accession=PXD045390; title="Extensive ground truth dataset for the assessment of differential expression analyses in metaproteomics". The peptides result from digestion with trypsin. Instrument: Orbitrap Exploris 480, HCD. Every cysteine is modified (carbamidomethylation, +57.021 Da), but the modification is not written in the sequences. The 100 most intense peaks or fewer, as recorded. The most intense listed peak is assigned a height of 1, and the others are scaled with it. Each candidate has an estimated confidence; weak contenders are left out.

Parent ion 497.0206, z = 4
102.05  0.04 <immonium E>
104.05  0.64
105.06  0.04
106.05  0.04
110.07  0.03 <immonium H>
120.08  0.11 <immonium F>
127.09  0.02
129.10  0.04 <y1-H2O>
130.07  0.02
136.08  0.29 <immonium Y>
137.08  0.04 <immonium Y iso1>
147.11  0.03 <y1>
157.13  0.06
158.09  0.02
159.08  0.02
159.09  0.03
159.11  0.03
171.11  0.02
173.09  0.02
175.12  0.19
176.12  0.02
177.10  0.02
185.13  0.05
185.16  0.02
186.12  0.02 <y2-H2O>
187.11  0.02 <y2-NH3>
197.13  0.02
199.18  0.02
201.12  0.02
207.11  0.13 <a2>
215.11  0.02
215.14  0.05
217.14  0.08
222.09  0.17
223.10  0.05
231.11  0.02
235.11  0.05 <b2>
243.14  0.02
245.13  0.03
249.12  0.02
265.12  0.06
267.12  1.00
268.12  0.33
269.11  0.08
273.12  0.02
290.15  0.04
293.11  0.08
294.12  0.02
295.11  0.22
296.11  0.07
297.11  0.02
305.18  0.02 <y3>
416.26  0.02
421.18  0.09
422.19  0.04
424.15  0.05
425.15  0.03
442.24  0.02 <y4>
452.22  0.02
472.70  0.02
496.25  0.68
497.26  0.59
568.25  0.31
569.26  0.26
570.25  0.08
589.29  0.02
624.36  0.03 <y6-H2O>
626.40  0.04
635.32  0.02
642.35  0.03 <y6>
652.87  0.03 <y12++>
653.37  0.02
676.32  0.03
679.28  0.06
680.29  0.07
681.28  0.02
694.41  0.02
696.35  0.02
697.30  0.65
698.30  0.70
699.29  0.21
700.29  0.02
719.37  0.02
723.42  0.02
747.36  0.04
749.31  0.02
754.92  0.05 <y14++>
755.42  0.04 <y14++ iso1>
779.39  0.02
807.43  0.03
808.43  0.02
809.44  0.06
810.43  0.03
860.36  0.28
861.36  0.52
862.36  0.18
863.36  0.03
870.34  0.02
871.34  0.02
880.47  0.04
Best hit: AYELGFIRPQPATVHTGK (0.90)
Mods: none
Calculated mass: 1984.0530 Da
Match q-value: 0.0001
Further peaks fit a co-eluting peptide: MYEFMDR/2 at m/z 496.20, with y1 at 175.12, y2 at 290.15, b2 at 295.11, y3 at 421.18, b3 at 424.15, y4 at 568.25, y5 at 697.30, y6 at 860.36